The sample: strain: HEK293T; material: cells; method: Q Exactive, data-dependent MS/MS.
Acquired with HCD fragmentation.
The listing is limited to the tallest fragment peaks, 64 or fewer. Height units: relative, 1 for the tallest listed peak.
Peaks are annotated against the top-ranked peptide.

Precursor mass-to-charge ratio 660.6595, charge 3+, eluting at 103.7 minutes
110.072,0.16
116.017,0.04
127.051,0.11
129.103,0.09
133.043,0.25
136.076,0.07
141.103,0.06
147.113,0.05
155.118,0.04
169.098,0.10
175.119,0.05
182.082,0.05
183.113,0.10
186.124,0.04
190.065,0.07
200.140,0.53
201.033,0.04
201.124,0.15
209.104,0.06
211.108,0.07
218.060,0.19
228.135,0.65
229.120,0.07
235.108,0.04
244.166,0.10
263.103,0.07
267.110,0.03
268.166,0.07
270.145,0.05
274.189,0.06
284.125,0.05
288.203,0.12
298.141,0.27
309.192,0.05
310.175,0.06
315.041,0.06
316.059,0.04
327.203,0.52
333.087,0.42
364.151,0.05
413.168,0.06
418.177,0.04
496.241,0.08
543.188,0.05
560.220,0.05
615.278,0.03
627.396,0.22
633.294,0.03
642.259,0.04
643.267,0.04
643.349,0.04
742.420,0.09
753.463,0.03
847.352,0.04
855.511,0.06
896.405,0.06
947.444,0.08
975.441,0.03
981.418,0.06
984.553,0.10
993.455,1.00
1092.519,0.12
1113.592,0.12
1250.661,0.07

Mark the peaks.
y1 (147.113), y2 (244.166), y5 (627.396), y6 (742.420), y7 (855.511), y8 (984.553), y9 (1113.592), y10 (1250.661), b2 (218.060), b3 (333.087), b5 (560.220), y1-H2O (129.103), b5-NH3 (543.188), b6-NH3 (642.259), a1 (133.043), a2 (190.065), int LNV (327.203), imm. H (110.072)

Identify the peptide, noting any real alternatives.
C(cam)GDLNVAHEEIDLRNPK
Confidence: 0.99

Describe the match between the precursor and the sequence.
With a calculated m/z of 660.6583, the error comes to +1.8 ppm.

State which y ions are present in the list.
y1, y2, y5, y6, y7, y8, y9 and y10.